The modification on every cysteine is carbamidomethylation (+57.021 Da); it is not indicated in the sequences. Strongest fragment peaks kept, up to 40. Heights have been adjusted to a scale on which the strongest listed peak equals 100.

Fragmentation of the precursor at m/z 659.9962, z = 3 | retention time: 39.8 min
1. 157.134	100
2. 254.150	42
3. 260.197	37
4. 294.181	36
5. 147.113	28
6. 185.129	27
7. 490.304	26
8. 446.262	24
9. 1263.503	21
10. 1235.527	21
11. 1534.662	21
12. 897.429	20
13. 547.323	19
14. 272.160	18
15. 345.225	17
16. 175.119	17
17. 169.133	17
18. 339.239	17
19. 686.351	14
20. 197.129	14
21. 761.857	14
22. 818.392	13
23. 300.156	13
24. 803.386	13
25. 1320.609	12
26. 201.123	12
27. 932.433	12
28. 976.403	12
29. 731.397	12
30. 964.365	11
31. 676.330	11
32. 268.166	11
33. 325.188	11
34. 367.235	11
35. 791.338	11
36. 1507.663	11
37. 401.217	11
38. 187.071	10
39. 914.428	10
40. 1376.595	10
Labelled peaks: 147.113 y1 +K, 260.197 y2 +L, 446.262 y4 +GE, 761.857 y13^2, 818.392 y14^2 +I, 897.429 y16^2 +SA, 185.129 b2 +AI, 272.160 b3 +S, 254.150 b3-H2O, 325.188 b4-H2O, 157.134 a2, 187.071 internal EG, 201.123 internal IS, 300.156 internal IGE
Candidates:
- AISAISEGCRDQMIGELK (0.90)
Modifications: only the fixed ones
Calculated monoisotopic mass: 1976.9659 Da
Precursor error: +0.4 ppm
Explained intensity: 48%
Species: Madurella mycetomatis
Precursor neutral mass: 1976.967 Da

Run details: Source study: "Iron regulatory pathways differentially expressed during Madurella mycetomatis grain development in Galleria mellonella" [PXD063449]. The sample comes from Madurella mycetomatis. Sample conditions: strain: MM55; material: mycelia; treatment: iron limitation; time: 7 days; medium: iron-deplete yeast nitrogen base with glucose and glutamine, pH 6.5; extract: SDS lysate, FASP tryptic digest. The digest was prepared with trypsin. The spectra come from Q Exactive, and fragmentation was by HCD.